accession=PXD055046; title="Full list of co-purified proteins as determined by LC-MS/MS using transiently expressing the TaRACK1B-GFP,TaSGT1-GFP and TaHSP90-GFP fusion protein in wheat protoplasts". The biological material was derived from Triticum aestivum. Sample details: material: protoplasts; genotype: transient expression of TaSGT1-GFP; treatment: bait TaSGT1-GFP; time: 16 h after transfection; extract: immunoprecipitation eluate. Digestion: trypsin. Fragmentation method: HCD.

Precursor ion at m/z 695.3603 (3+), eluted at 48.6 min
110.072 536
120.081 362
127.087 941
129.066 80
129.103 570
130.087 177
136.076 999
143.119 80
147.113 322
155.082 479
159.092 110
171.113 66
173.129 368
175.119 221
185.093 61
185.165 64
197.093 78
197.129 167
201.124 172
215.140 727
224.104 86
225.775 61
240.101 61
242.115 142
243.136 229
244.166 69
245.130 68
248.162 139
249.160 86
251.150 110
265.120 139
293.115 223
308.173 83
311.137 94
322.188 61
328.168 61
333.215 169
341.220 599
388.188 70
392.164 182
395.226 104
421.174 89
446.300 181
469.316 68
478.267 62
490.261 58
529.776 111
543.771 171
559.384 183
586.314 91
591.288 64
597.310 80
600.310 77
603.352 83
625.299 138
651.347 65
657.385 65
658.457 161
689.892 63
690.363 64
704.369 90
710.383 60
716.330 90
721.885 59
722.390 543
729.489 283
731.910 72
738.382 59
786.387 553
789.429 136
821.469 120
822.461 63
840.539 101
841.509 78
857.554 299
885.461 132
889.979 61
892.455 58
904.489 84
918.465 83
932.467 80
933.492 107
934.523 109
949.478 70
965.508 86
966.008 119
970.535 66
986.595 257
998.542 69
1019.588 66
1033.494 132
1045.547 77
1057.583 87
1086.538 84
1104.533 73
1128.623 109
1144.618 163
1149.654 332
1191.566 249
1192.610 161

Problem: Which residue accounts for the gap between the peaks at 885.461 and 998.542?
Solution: The observed gap, 113.081, agrees with the residue mass of leucine or isoleucine (L/I), 113.084.

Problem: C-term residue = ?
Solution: Lysine, written K.

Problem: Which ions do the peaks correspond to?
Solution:
- 147.113: y_1 +K
- 248.162: y_2 +T
- 395.226: y_3 +F
- 786.387: y_6 +PFM(ox)
- 885.461: y_7 +V
- 998.542: y_8 +L
- 1192.610: y_10 +GH
- 721.885: y_12 2+ +HL
- 965.508: y_17 2+
- 155.082: b_2 +GP
- 242.115: b_3 +S
- 892.455: b_9
- 949.478: b_10 +G
- 1086.538: b_11 +H
- 543.771: b_11 2+
- 600.310: b_12 2+ +L
- 129.103: y_1-H2O
- 130.087: y_1-NH3
- 478.267: y_4-CH4SO
- 722.390: y_6-CH4SO
- 1128.623: y_10-CH4SO
- 689.892: y_12-CH4SO 2+
- 224.104: b_3-H2O
- 311.137: b_4-H2O
- 127.087: a_2
- 308.173: int HLG
- 322.188: int ALH
- 392.164: int PFM(ox)
- 110.072: imm H
- 120.081: imm F
- 966.008: y_17 2+ isotope

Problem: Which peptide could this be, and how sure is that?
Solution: GPSSEALHLGHLVPFM(ox)FTK
Certainty: 99%

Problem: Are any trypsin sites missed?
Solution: Missed sites: 0.

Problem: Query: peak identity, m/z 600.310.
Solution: The peak at m/z 600.310 is the ion b_12 2+, which here means the first 12 residues (GPSSEALHLGHL), charge 2+.